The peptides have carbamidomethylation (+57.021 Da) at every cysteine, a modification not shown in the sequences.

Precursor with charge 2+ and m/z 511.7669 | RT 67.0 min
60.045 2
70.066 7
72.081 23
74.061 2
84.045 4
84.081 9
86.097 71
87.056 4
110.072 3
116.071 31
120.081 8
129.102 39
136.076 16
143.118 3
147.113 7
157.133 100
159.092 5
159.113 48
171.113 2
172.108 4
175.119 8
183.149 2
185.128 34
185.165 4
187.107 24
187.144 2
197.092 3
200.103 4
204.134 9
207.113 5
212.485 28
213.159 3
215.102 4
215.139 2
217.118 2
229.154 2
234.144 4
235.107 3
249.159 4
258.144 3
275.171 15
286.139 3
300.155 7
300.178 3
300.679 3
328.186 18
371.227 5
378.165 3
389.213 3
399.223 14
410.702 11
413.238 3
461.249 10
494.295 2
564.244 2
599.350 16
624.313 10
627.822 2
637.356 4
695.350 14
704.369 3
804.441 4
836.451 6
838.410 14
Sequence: AIE(+14.02)AYWAGK
Estimated probability: 0.90
Modifications: methylation on E3 | Chemical formula: C49H71N11O13 | Theoretical neutral mass: 1021.5233 Da | Precursor mass error: -3.9 ppm | Intensity explained: 63% | Protein match: 5-methyltetrahydropteroyltriglutamate--homocysteine S-methyltransferase (CNAG_01890, J9VXF1) | Position in protein: 21-29 | Precursor neutral mass: 1021.519 Da
Peak labels: [(147.113, "y1 +K"), (204.134, "y2 +G"), (275.171, "y3 +A"), (461.249, "y4 +W"), (624.313, "y5 +Y"), (695.350, "y6 +A"), (838.410, "y7 +E(+14.02)"), (185.128, "b2 +AI"), (328.186, "b3 +E(+14.02)"), (399.223, "b4 +A"), (129.102, "y1-18"), (187.107, "y2-17"), (258.144, "y3-17"), (410.702, "y7-18(2+)"), (157.133, "a2"), (371.227, "a4"), (197.092, "internal E(+14.02)A-18"), (207.113, "internal AY-28"), (215.102, "internal E(+14.02)A"), (235.107, "internal AY"), (378.165, "internal E(+14.02)AY"), (564.244, "internal E(+14.02)AYW"), (84.081, "immonium K-17"), (86.097, "immonium L/I"), (136.076, "immonium Y"), (159.092, "immonium W")]

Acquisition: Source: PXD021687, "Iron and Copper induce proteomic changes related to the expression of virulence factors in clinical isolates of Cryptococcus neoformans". Sample organism: Cryptococcus neoformans VNI. Sample conditions: strain: clinical isolate 2807 (VNI); material: cytoplasmic protein extract of yeast cells; medium: minimal medium. The protein sample was treated with trypsin for digestion. Data acquired on Q Exactive HF.